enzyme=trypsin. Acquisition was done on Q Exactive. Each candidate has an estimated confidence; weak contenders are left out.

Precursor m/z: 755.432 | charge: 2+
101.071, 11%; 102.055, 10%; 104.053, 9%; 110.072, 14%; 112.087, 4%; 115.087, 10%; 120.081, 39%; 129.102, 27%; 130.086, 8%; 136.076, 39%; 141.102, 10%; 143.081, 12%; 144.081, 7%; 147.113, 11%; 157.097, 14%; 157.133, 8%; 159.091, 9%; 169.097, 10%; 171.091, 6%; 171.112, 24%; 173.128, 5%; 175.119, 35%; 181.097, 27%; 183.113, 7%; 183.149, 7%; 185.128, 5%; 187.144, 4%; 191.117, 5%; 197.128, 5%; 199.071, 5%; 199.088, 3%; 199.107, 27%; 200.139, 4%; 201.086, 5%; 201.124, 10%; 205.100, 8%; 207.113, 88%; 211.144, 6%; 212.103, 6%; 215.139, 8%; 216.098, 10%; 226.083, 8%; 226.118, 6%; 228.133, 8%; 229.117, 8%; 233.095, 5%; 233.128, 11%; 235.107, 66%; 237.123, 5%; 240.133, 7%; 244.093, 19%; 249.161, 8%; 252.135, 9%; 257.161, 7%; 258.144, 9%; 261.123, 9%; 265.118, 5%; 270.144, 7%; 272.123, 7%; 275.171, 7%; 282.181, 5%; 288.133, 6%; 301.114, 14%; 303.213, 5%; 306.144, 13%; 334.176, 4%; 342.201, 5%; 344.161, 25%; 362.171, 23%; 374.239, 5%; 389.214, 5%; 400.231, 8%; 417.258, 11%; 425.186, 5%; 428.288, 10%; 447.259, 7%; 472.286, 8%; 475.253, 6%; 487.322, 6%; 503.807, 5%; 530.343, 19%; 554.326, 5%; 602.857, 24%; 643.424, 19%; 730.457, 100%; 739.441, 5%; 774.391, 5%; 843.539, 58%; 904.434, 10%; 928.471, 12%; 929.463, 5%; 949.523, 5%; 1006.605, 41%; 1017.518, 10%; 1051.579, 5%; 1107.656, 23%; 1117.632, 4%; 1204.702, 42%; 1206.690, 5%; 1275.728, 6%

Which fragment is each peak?
175.12 [y1]; 303.21 [y2]; 417.26 [y3]; 530.34 [y4]; 643.42 [y5]; 730.46 [y6]; 843.54 [y7]; 1006.61 [y8]; 503.81 [y8²⁺]; 1107.66 [y9]; 554.33 [y9²⁺]; 1204.70 [y10]; 602.86 [y10²⁺]; 1275.73 [y11]; 235.11 [b2]; 306.14 [b3]; 400.23 [y3-NH3]; 288.13 [b3-H2O]; 207.11 [a2]; 141.10 [AP-CO internal]; 169.10 [AP internal]; 171.11 [PT-CO internal]; 173.13 [IS-CO internal]; 181.10 [PT-H2O internal]; 183.11 [IS-H2O internal]; 199.11 [PT internal]; 200.14 [IN-CO internal]; 201.12 [IS internal]; 228.13 [IN internal]; 237.12 [TY-CO internal]; 252.14 [APT-H2O internal]; 265.12 [TY internal]; 270.14 [APT internal]; 344.16 [PTY-H2O internal]; 362.17 [PTY internal]; 475.25 [PTYI internal]; 112.09 [imm(R-NH3)]; 120.08 [imm(F)]; 136.08 [imm(Y)]

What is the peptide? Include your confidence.
SFAPTYISIINKR, probability 90%

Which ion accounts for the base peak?
The signal at m/z 730.457 corresponds to y6, namely the last 6 residues (SIINKR), charge 1+.

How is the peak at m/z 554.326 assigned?
Identity of m/z 554.326: y9²⁺ - the last 9 residues (TYISIINKR), charge 2+.